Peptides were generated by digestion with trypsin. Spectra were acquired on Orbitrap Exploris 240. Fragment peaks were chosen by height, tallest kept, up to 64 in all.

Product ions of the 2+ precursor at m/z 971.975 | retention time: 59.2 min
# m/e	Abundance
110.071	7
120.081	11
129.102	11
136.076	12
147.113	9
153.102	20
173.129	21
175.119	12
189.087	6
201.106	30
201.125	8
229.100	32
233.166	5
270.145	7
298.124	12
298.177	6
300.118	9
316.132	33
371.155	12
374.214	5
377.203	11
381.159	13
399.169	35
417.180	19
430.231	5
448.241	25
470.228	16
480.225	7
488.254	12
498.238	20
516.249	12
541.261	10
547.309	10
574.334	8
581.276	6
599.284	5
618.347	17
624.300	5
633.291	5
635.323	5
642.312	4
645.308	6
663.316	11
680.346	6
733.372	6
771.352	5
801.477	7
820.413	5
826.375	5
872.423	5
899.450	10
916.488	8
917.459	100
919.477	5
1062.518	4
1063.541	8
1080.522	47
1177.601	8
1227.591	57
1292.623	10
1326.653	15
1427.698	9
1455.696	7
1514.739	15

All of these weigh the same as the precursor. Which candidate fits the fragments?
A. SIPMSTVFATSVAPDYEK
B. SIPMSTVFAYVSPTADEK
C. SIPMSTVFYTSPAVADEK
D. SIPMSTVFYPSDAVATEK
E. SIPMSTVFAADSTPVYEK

Option D.

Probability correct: 99%
Peak labels: 120.081 = imm F, 129.102 = y1-H2O, 136.076 = imm Y, 147.113 = y1, 173.129 = a2, 201.106 = int(PM-CO), 201.125 = b2, 229.100 = int(PM), 298.124 = int(PMS-H2O), 298.177 = b3, 300.118 = int(PSD), 316.132 = int(PMS), 371.155 = int(PSDA), 377.203 = y3, 417.180 = int(PMST), 430.231 = y4-H2O, 448.241 = y4, 470.228 = int(PSDAV), 488.254 = a5, 498.238 = b5-H2O, 516.249 = b5, 541.261 = int(PSDAVA), 547.309 = y5, 599.284 = b6-H2O, 618.347 = y6, 663.316 = int(PMSTVF), 733.372 = y7, 820.413 = y8, 899.450 = y9-H2O, 917.459 = y9, 1062.518 = y10-H2O, 1080.522 = y10, 1227.591 = y11, 1326.653 = y12, 1427.698 = y13, 1514.739 = y14
Looks chimeric with: TSIDAYDNFDNISLAQR [z=2] - 175.119 = y1, 189.087 = b2, 374.214 = y3, 574.334 = y5, 916.488 = y8, 1177.601 = y10, 1292.623 = y11, 1455.696 = y12